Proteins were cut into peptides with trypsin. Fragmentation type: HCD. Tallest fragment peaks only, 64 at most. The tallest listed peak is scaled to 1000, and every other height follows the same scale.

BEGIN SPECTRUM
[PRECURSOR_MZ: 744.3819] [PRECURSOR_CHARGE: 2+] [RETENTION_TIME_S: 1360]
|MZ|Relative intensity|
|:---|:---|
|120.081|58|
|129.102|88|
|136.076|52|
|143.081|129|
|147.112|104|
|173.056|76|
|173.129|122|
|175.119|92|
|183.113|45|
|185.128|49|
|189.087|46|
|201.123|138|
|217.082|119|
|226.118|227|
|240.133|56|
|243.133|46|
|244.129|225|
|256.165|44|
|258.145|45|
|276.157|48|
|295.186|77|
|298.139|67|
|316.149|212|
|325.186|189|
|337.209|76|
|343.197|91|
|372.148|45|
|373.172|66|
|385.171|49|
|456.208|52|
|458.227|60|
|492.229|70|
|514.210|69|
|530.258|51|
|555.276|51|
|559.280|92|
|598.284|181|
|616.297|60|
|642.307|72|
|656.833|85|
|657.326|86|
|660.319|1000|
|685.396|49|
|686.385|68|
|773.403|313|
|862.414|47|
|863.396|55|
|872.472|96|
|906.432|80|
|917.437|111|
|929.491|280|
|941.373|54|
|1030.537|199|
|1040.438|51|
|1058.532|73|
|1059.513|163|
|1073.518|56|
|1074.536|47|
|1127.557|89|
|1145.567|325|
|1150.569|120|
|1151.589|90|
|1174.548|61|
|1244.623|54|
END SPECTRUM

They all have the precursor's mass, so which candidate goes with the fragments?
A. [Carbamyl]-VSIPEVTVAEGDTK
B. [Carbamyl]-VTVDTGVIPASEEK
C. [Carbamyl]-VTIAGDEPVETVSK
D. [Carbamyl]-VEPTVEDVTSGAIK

Choice B, [Carbamyl]-VTVDTGVIPASEEK.

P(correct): 99%
Ions assigned:
m/z 147.112: y1+
m/z 276.157: y2+
m/z 492.229: y4+
m/z 660.319: y6+
m/z 773.403: y7+
m/z 872.472: y8+
m/z 929.491: y9+
m/z 1030.537: y10+
m/z 1145.567: y11+
m/z 1244.623: y12+
m/z 143.081: b1+
m/z 244.129: b2+
m/z 343.197: b3+
m/z 458.227: b4+
m/z 616.297: b6+
m/z 129.102: y1-H2O+
m/z 258.145: y2-H2O+
m/z 642.307: y6-H2O+
m/z 1127.557: y11-H2O+
m/z 226.118: b2-H2O+
m/z 325.186: b3-H2O+
m/z 598.284: b6-H2O+
m/z 173.129: internal TV-CO
m/z 183.113: internal TV-H2O
m/z 189.087: internal DT-CO
m/z 201.123: internal TV
m/z 217.082: internal DT
m/z 298.139: internal TVD-H2O
m/z 316.149: internal TVD
m/z 373.172: internal VDTG
m/z 385.171: internal PASE
m/z 514.210: internal PASEE